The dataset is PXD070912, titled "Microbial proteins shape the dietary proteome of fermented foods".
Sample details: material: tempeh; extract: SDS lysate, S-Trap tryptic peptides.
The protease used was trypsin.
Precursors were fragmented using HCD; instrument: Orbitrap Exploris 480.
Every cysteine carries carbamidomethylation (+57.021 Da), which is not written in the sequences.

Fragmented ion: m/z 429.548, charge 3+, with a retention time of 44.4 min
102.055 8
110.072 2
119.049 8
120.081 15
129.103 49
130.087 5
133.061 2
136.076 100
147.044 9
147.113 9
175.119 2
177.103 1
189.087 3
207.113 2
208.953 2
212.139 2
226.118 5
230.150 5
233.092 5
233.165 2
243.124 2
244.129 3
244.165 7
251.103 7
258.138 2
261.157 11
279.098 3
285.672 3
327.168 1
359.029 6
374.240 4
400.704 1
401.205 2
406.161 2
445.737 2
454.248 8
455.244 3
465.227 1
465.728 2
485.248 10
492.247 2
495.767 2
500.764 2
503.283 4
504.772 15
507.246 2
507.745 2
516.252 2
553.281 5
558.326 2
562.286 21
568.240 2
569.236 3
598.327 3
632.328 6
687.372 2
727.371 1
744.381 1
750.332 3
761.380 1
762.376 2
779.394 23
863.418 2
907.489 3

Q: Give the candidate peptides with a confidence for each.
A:
  YDTKFEEINK 99%

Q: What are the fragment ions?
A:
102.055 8 imm E
110.072 2 ?
119.049 8 ?
120.081 15 imm F
129.103 49 y1-H2O
130.087 5 y1-NH3
133.061 2 ?
136.076 100 imm Y
147.044 9 ?
147.113 9 y1
175.119 2 ?
177.103 1 ?
189.087 3 ?
207.113 2 ?
208.953 2 ?
212.139 2 int TK-H2O
226.118 5 ?
230.150 5 int TK
233.092 5 ?
233.165 2 ?
243.124 2 ?
244.129 3 y2-NH3
244.165 7 ?
251.103 7 a2
258.138 2 ?
261.157 11 y2
279.098 3 b2
285.672 3 ?
327.168 1 ?
359.029 6 ?
374.240 4 y3
400.704 1 ?
401.205 2 ?
406.161 2 int FEE
445.737 2 y7-NH3 2+
454.248 8 y7 2+
455.244 3 ?
465.227 1 ?
465.728 2 ?
485.248 10 ?
492.247 2 int DTKF
495.767 2 y8-H2O 2+
500.764 2 ?
503.283 4 y4
504.772 15 y8 2+
507.246 2 ?
507.745 2 ?
516.252 2 ?
553.281 5 y9-H2O 2+
558.326 2 ?
562.286 21 y9 2+
568.240 2 ?
569.236 3 ?
598.327 3 ?
632.328 6 y5
687.372 2 ?
727.371 1 ?
744.381 1 ?
750.332 3 ?
761.380 1 y6-H2O
762.376 2 ?
779.394 23 y6
863.418 2 ?
907.489 3 y7